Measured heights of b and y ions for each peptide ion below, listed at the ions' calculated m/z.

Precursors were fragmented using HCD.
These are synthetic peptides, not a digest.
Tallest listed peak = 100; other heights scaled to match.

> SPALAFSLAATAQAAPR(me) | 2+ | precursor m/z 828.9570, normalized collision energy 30
[185.092, 14] <b_2>
[189.135, 4] <y_1>
[256.129, 64] <b_3>
[286.187, 20] <y_2>
[357.224, 8] <y_3>
[369.213, 35] <b_4>
[428.262, 7] <y_4>
[440.250, 48] <b_5>
[556.320, 12] <y_5>
[587.319, 18] <b_6>
[627.357, 20] <y_6>
[674.351, 10] <b_7>
[728.405, 36] <y_7>
[785.441, 1] <y_16++>
[787.435, 5] <b_8>
[799.442, 67] <y_8>
[858.472, 6] <b_9>
[870.479, 100] <y_9>
[929.509, 2] <b_10>
[983.563, 48] <y_10>
[1070.595, 89] <y_11>
[1217.664, 93] <y_12>
[1288.701, 64] <y_13>
[1401.785, 10] <y_14>
[1472.822, 6] <y_15>

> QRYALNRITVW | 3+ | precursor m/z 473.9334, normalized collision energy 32
[205.097, 68] <y_1>
[260.137, 2] <b_4++>
[285.167, 6] <b_2>
[304.166, 5] <y_2>
[448.230, 2] <b_3>
[451.751, 37] <b_7++>
[508.293, 10] <b_8++>
[519.267, 11] <b_4>
[558.817, 100] <b_9++>
[608.352, 37] <b_10++>
[632.352, 4] <b_5>
[646.367, 6] <y_10++>
[746.394, 5] <b_6>
[788.441, 7] <y_6>
[1116.627, 4] <b_9>

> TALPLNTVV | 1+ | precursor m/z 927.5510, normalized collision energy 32
[173.092, 32] <b_2>
[217.155, 9] <y_2>
[286.176, 30] <b_3>
[318.202, 1] <y_3>
[383.229, 49] <b_4>
[432.245, 6] <y_4>
[496.313, 16] <b_5>
[610.356, 11] <b_6>
[642.382, 100] <y_6>
[711.404, 17] <b_7>
[755.466, 20] <y_7>
[810.472, 5] <b_8>

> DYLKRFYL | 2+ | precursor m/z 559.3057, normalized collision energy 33
[132.102, 8] <y_1>
[279.098, 46] <b_2>
[295.165, 11] <y_2>
[363.719, 7] <y_5++>
[392.182, 3] <b_3>
[420.261, 30] <y_6++>
[493.758, 10] <b_7++>
[501.792, 41] <y_7++>
[598.335, 28] <y_4>
[676.378, 10] <b_5>
[726.430, 100] <y_5>
[823.446, 8] <b_6>
[839.514, 82] <y_6>
[986.509, 7] <b_7>

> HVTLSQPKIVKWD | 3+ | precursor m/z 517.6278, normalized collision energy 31
[134.045, 2] <y_1>
[237.135, 100] <b_2>
[269.653, 2] <b_5++>
[320.124, 38] <y_2>
[330.689, 2] <y_5++>
[338.182, 12] <b_3>
[382.208, 2] <b_7++>
[394.737, 1] <y_6++>
[443.263, 36] <y_7++>
[446.256, 2] <b_8++>
[448.219, 26] <y_3>
[451.266, 19] <b_4>
[502.798, 23] <b_9++>
[538.298, 15] <b_5>
[547.287, 13] <y_4>
[550.809, 10] <y_9++>
[552.332, 17] <b_10++>
[607.351, 8] <y_10++>
[616.380, 19] <b_11++>
[657.874, 52] <y_11++>
[660.372, 16] <y_5>
[666.357, 28] <b_6>
[707.409, 19] <y_12++>
[788.466, 6] <y_6>
[885.519, 23] <y_7>
[891.505, 3] <b_8>
[1004.589, 1] <b_9>
[1100.610, 5] <y_9>
[1103.657, 3] <b_10>

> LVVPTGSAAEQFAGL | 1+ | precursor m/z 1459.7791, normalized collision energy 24
[535.287, 2] <y_5>
[654.382, 2] <b_7>
[725.419, 9] <b_8>
[735.367, 2] <y_7>
[796.456, 15] <b_9>
[806.404, 4] <y_8>
[893.436, 2] <y_9>
[925.499, 22] <b_10>
[950.458, 7] <y_10>
[1053.557, 30] <b_11>
[1148.558, 100] <y_12>
[1200.626, 46] <b_12>
[1247.627, 28] <y_13>
[1271.663, 54] <b_13>
[1328.684, 19] <b_14>

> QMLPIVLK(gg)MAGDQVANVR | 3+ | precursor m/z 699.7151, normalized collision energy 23
[175.119, 4] <y_1>
[260.106, 18] <b_2>
[274.187, 2] <y_2>
[343.701, 1] <y_6++>
[373.190, 23] <b_3>
[388.230, 4] <y_3>
[401.214, 1] <y_7++>
[459.267, 12] <y_4>
[465.244, 3] <y_9++>
[519.312, 1] <b_8++>
[530.764, 4] <y_10++>
[558.336, 8] <y_5>
[583.327, 2] <b_5>
[584.833, 1] <b_9++>
[620.351, 1] <b_10++>
[651.833, 16] <y_11++>
[682.396, 6] <b_6>
[686.394, 6] <y_6>
[706.375, 1] <b_12++>
[708.375, 30] <y_12++>
[757.909, 23] <y_13++>
[770.405, 1] <b_13++>
[795.480, 4] <b_7>
[801.421, 5] <y_7>
[814.451, 6] <y_14++>
[855.458, 1] <b_15++>
[858.443, 20] <y_8>
[862.977, 100] <y_15++>
[919.519, 30] <y_16++>
[929.480, 10] <y_9>
[985.040, 4] <y_17++>
[1060.520, 8] <y_10>
[1302.658, 1] <y_11>

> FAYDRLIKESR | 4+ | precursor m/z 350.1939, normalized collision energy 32
[175.119, 100] <y_1>
[219.113, 8] <b_2>
[262.151, 80] <y_2>
[391.194, 69] <y_3>
[451.283, 41] <y_7++>
[508.796, 83] <y_8++>
[519.289, 73] <y_4>
[590.328, 76] <y_9++>
[632.373, 15] <y_5>
[745.457, 13] <y_6>

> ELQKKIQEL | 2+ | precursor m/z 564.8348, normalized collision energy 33
[132.102, 38] <y_1>
[243.134, 100] <b_2>
[261.145, 7] <y_2>
[371.193, 36] <b_3>
[389.203, 9] <y_3>
[434.766, 35] <b_7++>
[443.771, 19] <y_7++>
[499.287, 41] <b_4>
[500.314, 23] <y_8++>
[627.382, 33] <b_5>
[630.382, 31] <y_5>
[740.466, 21] <b_6>
[758.477, 62] <y_6>
[868.525, 34] <b_7>
[886.536, 27] <y_7>
[997.568, 4] <b_8>

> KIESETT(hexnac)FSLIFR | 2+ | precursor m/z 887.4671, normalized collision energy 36
[175.119, 33] <y_1>
[242.186, 31] <b_2>
[322.187, 21] <y_2>
[371.229, 26] <b_3>
[435.271, 21] <y_3>
[548.355, 10] <y_4>
[635.388, 19] <y_5>
[782.456, 21] <y_6>
[1086.583, 31] <y_7>
[1187.631, 48] <y_8>
[1316.673, 24] <y_9>
[1403.705, 57] <y_10>
[1532.748, 100] <y_11>
[1645.832, 24] <y_12>